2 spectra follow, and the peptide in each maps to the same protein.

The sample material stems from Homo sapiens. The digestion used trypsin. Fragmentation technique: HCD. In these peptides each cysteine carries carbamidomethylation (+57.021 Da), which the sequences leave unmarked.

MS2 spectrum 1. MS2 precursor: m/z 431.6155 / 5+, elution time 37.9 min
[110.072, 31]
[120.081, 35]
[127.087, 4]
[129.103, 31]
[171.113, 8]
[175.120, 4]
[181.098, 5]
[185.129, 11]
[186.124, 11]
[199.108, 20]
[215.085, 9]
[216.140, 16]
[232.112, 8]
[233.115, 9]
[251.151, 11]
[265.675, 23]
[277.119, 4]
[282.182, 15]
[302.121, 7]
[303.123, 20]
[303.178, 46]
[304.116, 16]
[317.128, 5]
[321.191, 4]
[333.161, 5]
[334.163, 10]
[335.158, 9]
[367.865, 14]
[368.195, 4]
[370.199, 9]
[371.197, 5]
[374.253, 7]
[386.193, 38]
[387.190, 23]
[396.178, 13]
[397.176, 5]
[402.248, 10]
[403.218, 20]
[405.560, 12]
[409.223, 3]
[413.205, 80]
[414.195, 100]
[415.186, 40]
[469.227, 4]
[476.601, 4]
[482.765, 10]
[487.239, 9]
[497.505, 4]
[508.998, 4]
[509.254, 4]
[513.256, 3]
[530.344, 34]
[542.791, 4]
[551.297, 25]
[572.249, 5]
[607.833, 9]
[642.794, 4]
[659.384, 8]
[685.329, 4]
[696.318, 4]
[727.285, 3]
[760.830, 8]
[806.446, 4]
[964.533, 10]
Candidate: NVHM[Oxidation]NDNVLHSAFEVGARK, almost certain
Assigned peaks: {"110.072": "imm(H)", "120.081": "imm(F)", "129.103": "y1-H2O", "186.124": "a2", "216.140": "y4^2+", "265.675": "y5^2+", "321.191": "y6-H2O^2+", "367.865": "y10^3+", "374.253": "y3", "405.560": "y11^3+", "409.223": "int LHSA", "476.601": "y13^3+", "482.765": "y9^2+", "530.344": "y5", "551.297": "y10^2+", "607.833": "y11^2+", "659.384": "y6", "727.285": "b6", "806.446": "y7", "964.533": "y9"}

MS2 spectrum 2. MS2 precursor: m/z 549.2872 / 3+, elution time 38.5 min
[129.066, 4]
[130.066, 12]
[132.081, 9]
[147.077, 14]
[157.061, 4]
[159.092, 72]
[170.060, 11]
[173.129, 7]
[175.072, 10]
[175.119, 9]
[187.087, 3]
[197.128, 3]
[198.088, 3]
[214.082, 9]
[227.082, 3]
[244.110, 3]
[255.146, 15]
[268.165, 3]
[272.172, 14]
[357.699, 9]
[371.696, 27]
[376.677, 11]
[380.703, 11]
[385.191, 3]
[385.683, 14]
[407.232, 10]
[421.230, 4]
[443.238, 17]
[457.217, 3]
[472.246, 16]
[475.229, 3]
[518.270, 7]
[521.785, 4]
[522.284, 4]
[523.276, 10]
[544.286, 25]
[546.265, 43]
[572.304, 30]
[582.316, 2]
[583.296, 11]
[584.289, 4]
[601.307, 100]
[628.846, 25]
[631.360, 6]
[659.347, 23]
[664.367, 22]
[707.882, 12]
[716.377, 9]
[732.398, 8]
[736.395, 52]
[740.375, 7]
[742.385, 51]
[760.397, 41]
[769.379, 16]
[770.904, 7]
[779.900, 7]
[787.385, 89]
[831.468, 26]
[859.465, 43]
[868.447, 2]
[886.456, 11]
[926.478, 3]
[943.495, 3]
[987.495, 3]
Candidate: SSGSALTVWGTGNPRR, almost certain
Assigned peaks: {"147.077": "a2", "157.061": "b2-H2O", "159.092": "imm(W)", "175.072": "b2", "175.119": "y1", "214.082": "b3-H2O", "472.246": "y8^2+", "521.785": "y9^2+", "522.284": "y9^2+ iso1", "572.304": "y10^2+", "582.316": "y5-NH3", "628.846": "y11^2+", "664.367": "y12^2+", "707.882": "y13^2+", "736.395": "y14^2+", "740.375": "y7-NH3", "770.904": "y15-H2O^2+", "779.900": "y15^2+", "943.495": "y8"}

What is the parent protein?
GDP-L-fucose synthase (GFUS, Q13630).

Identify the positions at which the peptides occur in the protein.
NVHMNDNVLHSAFEVGARK (90-108), SSGSALTVWGTGNPRR (200-215).

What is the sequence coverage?
The peptides cover 35 of the 321 residues, i.e. 11%.